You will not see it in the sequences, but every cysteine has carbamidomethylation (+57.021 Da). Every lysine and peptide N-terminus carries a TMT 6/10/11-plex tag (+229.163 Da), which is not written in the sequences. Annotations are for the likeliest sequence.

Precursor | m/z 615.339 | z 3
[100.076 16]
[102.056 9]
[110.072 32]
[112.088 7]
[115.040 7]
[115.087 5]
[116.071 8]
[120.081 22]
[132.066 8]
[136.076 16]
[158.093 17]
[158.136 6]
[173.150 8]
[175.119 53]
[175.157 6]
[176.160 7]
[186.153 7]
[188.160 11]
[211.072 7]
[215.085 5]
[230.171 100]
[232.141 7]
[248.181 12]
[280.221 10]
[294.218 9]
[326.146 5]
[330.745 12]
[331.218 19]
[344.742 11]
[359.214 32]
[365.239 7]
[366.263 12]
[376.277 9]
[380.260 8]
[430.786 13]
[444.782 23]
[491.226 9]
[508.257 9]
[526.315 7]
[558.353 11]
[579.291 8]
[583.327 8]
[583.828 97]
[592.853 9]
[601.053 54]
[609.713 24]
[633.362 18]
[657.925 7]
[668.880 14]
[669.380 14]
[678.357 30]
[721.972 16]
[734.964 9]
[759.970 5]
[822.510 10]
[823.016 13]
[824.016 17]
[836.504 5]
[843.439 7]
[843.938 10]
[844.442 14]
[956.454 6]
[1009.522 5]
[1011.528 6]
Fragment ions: 175.119 (y1), 508.257 (y4), 579.291 (y5), 678.357 (y6), 956.454 (y8), 294.218 (b1^2), 344.742 (b2^2), 380.260 (b3^2), 444.782 (b4^2), 526.315 (b5^2), 583.828 (b6^2), 633.362 (b7^2), 668.880 (b8^2), 158.093 (y1-NH3), 491.226 (y4-NH3), 102.056 (imm(E)), 112.088 (imm(R-NH3)), 120.081 (imm(F)), 136.076 (imm(Y)), 230.171 (tag ion), 669.380 (b8^2 13C)
Peptide: KTAEYDVAFGER
Assignment confidence: 99%
Not ruled out: -
Calculated monoisotopic mass: 1842.9882 Da; Share of listed intensity explained: 49%; Backbone bonds with an ion: 9 of 11; Protein match: Collagen alpha-1(VI) chain (Col6a1, Q04857); Taxon: Mus musculus

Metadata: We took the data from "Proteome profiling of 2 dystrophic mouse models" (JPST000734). Origin (species): Mus musculus. Experimental condition: strain: C57BL/6 background; material: tibialis anterior muscle; health: mixed: healthy and Duchenne muscular dystrophy models; time: 80 weeks of age; multiplexed genotypes: wild type, mdx, mdx52 (3 mice each); fraction: IEF fraction 66. The protease used was trypsin. Precursors were fragmented using HCD; instrument: Q Exactive.